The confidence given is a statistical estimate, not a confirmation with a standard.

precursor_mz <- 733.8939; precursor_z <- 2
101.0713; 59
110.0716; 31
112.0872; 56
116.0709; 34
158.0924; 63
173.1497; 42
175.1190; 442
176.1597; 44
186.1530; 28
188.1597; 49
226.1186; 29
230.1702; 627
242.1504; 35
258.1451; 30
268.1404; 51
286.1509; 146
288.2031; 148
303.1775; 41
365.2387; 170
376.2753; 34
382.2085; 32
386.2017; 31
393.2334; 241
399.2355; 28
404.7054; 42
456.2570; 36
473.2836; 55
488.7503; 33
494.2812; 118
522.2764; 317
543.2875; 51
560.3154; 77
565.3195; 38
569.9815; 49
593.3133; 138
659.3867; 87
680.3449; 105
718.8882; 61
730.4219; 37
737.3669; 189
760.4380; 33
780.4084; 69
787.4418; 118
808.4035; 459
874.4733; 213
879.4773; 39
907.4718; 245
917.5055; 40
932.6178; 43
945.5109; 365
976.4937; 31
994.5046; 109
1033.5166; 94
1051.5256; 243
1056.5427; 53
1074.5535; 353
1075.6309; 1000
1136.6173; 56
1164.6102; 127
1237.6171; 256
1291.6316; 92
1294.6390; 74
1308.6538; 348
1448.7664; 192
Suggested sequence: (+229.16)-YEASGAVSGLQR
Estimated confidence: firm
Molecular formula: C60[13C]4H104N17[15N]O21 | Precursor mass error: +0.3 ppm | Organism: Staphylococcus aureus | Neutral mass: 1465.773 Da
Explained peaks: {"101.0713": "Q immonium", "112.0872": "R-NH3 immonium", "158.0924": "y1-NH3", "175.1190": "y1", "230.1702": "cleaved tag", "242.1504": "int. LQ", "258.1451": "int. AVS", "286.1509": "y2-NH3", "303.1775": "y2", "365.2387": "a1", "386.2017": "int. SGLQ", "393.2334": "b1", "399.2355": "y3-NH3", "456.2570": "y4-NH3", "473.2836": "y4", "494.2812": "a2", "522.2764": "b2", "543.2875": "y5-NH3", "560.3154": "y5", "565.3195": "a3", "593.3133": "b3", "659.3867": "y6", "680.3449": "b4", "730.4219": "y7", "737.3669": "b5", "780.4084": "a6", "787.4418": "y8", "808.4035": "b6", "874.4733": "y9", "879.4773": "a7", "907.4718": "b7", "945.5109": "y10", "976.4937": "b8-H2O", "994.5046": "b8", "1033.5166": "b9-H2O", "1051.5256": "b9", "1056.5427": "y11-H2O", "1074.5535": "y11", "1136.6173": "a10", "1164.6102": "b10"}

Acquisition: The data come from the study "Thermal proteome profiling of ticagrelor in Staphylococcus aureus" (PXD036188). Species sampled: Staphylococcus aureus. Experimental condition: tmt mix: ticagrelor doses and temperatures (2D thermal proteome profiling). The protein sample was treated with trypsin for digestion. The spectra were recorded on Q Exactive.